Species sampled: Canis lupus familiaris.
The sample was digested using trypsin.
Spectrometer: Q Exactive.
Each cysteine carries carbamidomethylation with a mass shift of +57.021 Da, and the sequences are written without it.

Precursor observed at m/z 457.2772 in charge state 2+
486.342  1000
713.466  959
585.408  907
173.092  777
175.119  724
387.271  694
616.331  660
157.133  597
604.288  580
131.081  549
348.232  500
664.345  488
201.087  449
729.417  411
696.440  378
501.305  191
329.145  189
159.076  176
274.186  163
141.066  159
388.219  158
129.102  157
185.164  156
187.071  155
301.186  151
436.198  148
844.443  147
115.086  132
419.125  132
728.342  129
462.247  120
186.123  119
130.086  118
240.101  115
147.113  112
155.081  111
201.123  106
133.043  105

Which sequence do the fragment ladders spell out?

For precursor m/z 457.2772 and charge 2+: neutral mass 912.540 Da.

From the C-terminus, the y series, with water plus one proton (19.018) as its origin:
y1 175.119: +156.101 = R
y2 274.186: +99.067 = V
y3 387.271: +113.085 = L/I
y4 486.342: +99.071 = V
y5 585.408: +99.066 = V
y6 713.466: +128.058 = Q
Whole peptide (MH+) minus the last y ion: 200.08 = possibly A + E (order not shown)

b ladder as read from the N-terminus, with a proton (1.007) as the base:
b2 201.087: +200.080 = possibly A + E (order not shown)
b3 329.145: +128.058 = Q

These singly charged ions give only part of the sequence: (200.080 Da)QVVLVR. Mass does not tell L from I, so L stands for either.

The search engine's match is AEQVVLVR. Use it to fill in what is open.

200.080: AE, 200.080 by calculation
Calculated mass 912.539 Da; observed 912.540 Da.

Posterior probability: 99%
Ions assigned:
mz,ion
175.119,y1
274.186,y2
387.271,y3
486.342,y4
585.408,y5
713.466,y6
201.087,b2
329.145,b3
696.440,y6-NH3
173.092,a2